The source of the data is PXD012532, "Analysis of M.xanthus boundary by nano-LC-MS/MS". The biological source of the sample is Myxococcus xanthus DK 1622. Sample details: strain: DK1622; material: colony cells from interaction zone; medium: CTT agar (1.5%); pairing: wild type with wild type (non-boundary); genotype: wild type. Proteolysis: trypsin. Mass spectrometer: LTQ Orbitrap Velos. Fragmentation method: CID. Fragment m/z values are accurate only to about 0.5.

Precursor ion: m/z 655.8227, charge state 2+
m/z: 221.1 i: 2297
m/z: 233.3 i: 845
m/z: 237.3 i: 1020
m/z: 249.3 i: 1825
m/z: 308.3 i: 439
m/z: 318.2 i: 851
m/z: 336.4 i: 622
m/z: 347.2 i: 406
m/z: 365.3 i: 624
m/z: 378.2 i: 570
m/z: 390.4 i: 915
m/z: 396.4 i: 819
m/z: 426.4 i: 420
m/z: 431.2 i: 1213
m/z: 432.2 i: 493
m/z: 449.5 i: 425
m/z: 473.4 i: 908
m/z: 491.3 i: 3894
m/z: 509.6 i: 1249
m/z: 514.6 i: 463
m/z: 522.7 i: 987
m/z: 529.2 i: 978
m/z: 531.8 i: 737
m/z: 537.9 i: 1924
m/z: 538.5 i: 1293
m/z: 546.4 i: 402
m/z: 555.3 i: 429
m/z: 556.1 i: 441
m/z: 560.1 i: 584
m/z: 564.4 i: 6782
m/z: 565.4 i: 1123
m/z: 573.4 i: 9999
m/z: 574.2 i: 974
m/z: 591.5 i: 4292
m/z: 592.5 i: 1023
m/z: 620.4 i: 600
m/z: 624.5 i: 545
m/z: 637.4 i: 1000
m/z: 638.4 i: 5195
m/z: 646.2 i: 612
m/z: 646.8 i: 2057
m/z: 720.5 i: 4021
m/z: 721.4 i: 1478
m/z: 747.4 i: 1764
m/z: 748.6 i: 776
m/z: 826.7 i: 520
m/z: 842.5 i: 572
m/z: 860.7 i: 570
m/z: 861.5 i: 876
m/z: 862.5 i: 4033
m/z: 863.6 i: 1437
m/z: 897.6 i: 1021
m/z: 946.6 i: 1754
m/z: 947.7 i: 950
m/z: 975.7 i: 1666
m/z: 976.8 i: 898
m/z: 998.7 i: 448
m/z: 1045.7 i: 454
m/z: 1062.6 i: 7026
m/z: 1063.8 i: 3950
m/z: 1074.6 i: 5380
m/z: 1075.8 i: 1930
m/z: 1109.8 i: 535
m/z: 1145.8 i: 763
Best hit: TFSLDRPEQAF
How sure: high
Formula: C59H87N15O19; Monoisotopic mass: 1309.6303 Da; Precursor mass error: +0.4 ppm; Intensity explained: 71%; Protein match: Conserved domain protein (MXAN_5024, Q1D2E4); Residues: 345-355; Neutral mass: 1309.631 Da; Peptide ends: one end was not made by the enzyme
Ion assignments: a(2) = 221.1, y(2) = 237.3, b(2) = 249.3, a(3) = 308.3, b(3)-H2O = 318.2, b(3) = 336.4, y(3)-H2O = 347.2, y(3) = 365.3, b(4) = 449.5, y(9)++ = 531.8, b(9)++ = 537.9, b(5)-H2O = 546.4, b(5) = 564.4, b(5) M+1 = 565.4, b(10)++ = 573.4, y(5) = 591.5, y(5) M+1 = 592.5, parent-H2O++ = 646.8, b(6) = 720.5, b(6) M+1 = 721.4, y(6) = 747.4, y(6) M+1 = 748.6, y(7) = 862.5, y(7) M+1 = 863.6, b(8) = 946.6, b(8) M+1 = 947.7, y(8) = 975.7, y(8) M+1 = 976.8, y(9)-NH3 = 1045.7, y(9) = 1062.6, y(9) M+1 = 1063.8, b(9) = 1074.6, b(9) M+1 = 1075.8, b(10) = 1145.8